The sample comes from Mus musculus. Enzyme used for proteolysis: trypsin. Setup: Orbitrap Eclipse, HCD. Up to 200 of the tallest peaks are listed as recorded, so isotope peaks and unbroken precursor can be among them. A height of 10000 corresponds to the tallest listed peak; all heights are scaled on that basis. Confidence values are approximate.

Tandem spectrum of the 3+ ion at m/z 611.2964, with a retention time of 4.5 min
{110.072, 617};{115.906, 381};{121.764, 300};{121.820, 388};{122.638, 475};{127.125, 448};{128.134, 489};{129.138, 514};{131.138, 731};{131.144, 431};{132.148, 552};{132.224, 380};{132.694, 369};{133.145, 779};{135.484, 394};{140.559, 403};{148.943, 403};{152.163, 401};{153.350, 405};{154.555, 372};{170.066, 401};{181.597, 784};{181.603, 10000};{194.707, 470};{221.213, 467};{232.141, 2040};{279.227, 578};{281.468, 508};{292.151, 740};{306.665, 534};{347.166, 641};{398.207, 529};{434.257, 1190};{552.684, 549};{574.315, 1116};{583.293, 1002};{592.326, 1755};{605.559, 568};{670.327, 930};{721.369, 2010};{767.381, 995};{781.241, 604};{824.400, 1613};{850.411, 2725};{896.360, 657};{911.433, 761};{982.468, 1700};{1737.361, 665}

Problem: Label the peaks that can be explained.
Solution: 232.141 -> y2 +GR, 347.166 -> y3 +D, 583.293 -> y5 +HV, 292.151 -> y5 2+, 670.327 -> y6 +S, 767.381 -> y7 +P, 824.400 -> y8 +G, 911.433 -> y9 +S, 982.468 -> y10 +A, 434.257 -> b1 +[+304.2071]-E, 592.326 -> b3 +GT, 721.369 -> b4 +E, 850.411 -> b5 +E, 574.315 -> b3-H2O, 110.072 -> H immonium, 127.125 -> reporter, 128.134 -> reporter, 129.138 -> reporter, 131.138 -> reporter, 131.144 -> reporter, 132.148 -> reporter, 133.145 -> reporter

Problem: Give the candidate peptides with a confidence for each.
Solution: [+304.2071]-EGTEEASGPSHVDGR
Confidence: secure, 99%